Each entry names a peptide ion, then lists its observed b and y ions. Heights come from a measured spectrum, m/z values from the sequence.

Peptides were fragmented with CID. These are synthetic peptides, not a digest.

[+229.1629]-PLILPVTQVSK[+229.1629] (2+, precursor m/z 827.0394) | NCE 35
987.6036[100] = y7
666.4752[63] = b4
553.3911[58] = b3
1100.6876[40] = y8
440.3070[32] = b2
1213.7717[11] = y9
463.3078[10] = y2
791.4824[9] = y5
562.3762[6] = y3
376.2757[5] = y1
690.4348[4] = y4
862.5963[4] = b6
1190.7710[4] = b9
890.5508[3] = y6
1091.7026[3] = b8
763.5280[2] = b5
963.6440[2] = b7
1277.8031[2] = b10
1326.8558[2] = y10

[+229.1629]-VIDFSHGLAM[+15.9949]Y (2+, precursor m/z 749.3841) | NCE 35
658.8472[100] = b10++
585.2684[76] = y10++
493.2689[41] = b7++
549.8109[39] = b8++
557.3496[25] = b3
928.5090[20] = b6
1098.6145[17] = b8
791.4501[12] = b5
941.4186[12] = y8
1169.5295[12] = y10
329.1166[8] = y2
707.3181[7] = y6
570.2592[6] = y5
985.5305[6] = b7
400.1537[5] = y3
464.7581[5] = b6++
704.4180[5] = b4
442.3227[3] = b2
513.2377[2] = y4
794.3502[2] = y7
1056.4456[2] = y9

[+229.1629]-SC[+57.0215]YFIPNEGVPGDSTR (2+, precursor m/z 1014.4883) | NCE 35
900.4487[100] = b5
1128.5280[86] = y11
787.3646[62] = b4
788.3897[54] = y8
632.2998[33] = y6
363.1987[21] = y3
1396.6769[21] = b10
640.2962[18] = b3
1241.6121[18] = y12
917.4323[10] = y9
1240.5870[10] = b8
317.2022[9] = b1
997.5015[9] = b6
1111.5444[8] = b7
1388.6804[8] = y13
1665.7781[8] = b13
1297.6084[7] = b9
477.2329[6] = b2
478.2256[4] = y4
731.3682[3] = y7
1031.4752[3] = y10
1551.7438[3] = y14
1711.7744[2] = y15
1853.8578[2] = b15
459.2198[1] = y9++
856.3909[1] = y15++

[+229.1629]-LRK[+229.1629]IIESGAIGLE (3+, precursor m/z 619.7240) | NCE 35
799.0137[100] = b11++
713.9609[24] = b9++
856.6133[22] = b3
770.5030[18] = b10++
855.5557[13] = b12++
678.4424[3] = b8++
261.1445[2] = y2
606.4156[1] = b6++

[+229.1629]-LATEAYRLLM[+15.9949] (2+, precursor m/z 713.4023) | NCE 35
630.8793[100] = b9++
644.3817[33] = b4
517.7952[32] = b7++
574.3373[24] = b8++
343.2543[19] = b1
1083.5503[19] = y9
782.4229[17] = y6
414.2914[13] = b2
1012.5132[13] = y8
515.3391[8] = b3
878.4821[8] = b6
715.4188[6] = b5
911.4655[6] = y7
548.3225[4] = y4
1260.7513[3] = b9
279.1373[2] = y2
1034.5833[2] = b7
542.2788[1] = y9++
1147.6672[1] = b8

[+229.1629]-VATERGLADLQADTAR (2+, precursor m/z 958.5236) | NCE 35
774.4105[100] = y7
1142.6367[94] = b9
1569.8434[27] = b13
347.2037[22] = y3
785.4254[20] = b13++
786.4671[18] = b5
871.4677[18] = b15++
643.8442[12] = y12++
835.9492[12] = b14++
571.8220[10] = b9++
630.3660[10] = b4
1130.5801[10] = y11
329.2386[6] = b1
794.4079[6] = y15++
843.4886[6] = b6
889.4374[6] = y8
1027.6097[6] = b8
692.3933[4] = b11++
708.3655[4] = y13++
727.9119[4] = b12++
758.8893[4] = y14++
1286.6812[4] = y12
1741.9282[4] = b15
400.2757[2] = b2
462.2307[2] = y4
501.3234[2] = b3
514.3085[2] = b8++
661.3264[2] = y6
1073.5586[2] = y10
1415.7238[2] = y13
1454.8164[2] = b12
1670.8911[2] = b14

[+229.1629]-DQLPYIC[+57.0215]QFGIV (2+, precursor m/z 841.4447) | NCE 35
959.5400[100] = b6
586.3398[83] = b3
723.3494[54] = y6
1096.5496[50] = y9
1247.6292[21] = b8
1119.5706[17] = b7
1451.7190[12] = b10
435.2602[8] = y4
473.2557[8] = b2
563.3188[8] = y5
1394.6976[8] = b9
683.3926[4] = b4
846.4559[4] = b5

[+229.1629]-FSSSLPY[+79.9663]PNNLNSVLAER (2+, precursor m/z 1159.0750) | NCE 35
1566.7312[100] = y13
751.4188[66] = b5
638.3347[37] = b4
1226.6488[32] = y11
1091.5012[18] = b7
1469.6785[13] = y12
551.3027[11] = b3
1679.8153[9] = y14
464.2707[7] = b2
488.2827[6] = y4
788.4261[6] = y7
901.5101[6] = y8
1015.5531[6] = y9
377.2386[5] = b1
674.3832[5] = y6
1766.8473[4] = y15
1940.9114[4] = y17
375.1987[3] = y3
587.3511[3] = y5
1416.6398[3] = b10
1853.8793[3] = y16
1942.9513[3] = b15
848.4716[2] = b6
1129.5961[2] = y10
1302.5969[2] = b9
1529.7239[2] = b11
1643.7668[2] = b12
735.3428[1] = y12++
783.8693[1] = y13++

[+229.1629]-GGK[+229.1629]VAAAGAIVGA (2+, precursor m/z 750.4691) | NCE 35
627.9003[100] = b10++
571.3583[66] = b9++
705.9453[58] = b12++
677.4346[56] = b11++
607.3770[17] = y12++
535.8398[16] = b8++
700.3988[6] = y9
471.8105[5] = b6++
507.3290[5] = b7++
629.3617[5] = y8
701.4710[5] = b3
942.6136[4] = b6
1141.7094[4] = b9
430.2660[3] = y5
871.5765[3] = b5
1013.6508[3] = b7
1070.6722[3] = b8
1254.7935[2] = b10
246.1448[1] = y3
558.3246[1] = y7
578.8662[1] = y11++
799.4672[1] = y10
800.5394[1] = b4

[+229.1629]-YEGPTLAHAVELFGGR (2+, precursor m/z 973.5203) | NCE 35
1424.7645[100] = y14
522.2761[72] = b2
1056.5585[68] = y10
549.3143[61] = y5
699.3668[53] = b11++
777.3980[52] = b5
985.5214[46] = y9
890.4821[44] = b6
848.4625[42] = y8
1367.7430[42] = y13
1169.6426[40] = y11
961.5192[38] = b7
1553.8070[33] = y15
585.3113[32] = b9++
393.2336[29] = b1
1098.5781[29] = b8
579.2976[28] = b3
1397.7262[26] = b11
755.9088[22] = b12++
634.8455[19] = b10++
678.3569[19] = y6
1268.6836[18] = b10
436.2303[10] = y4
886.4645[10] = b15++
829.4430[8] = b13++
857.9537[8] = b14++
1510.8103[8] = b12
1771.9216[8] = b15
712.8859[6] = y14++
1270.6902[6] = y12
676.3503[4] = b4
1657.8788[4] = b13
289.1619[2] = y3
493.2643[2] = y9++
684.3751[2] = y13++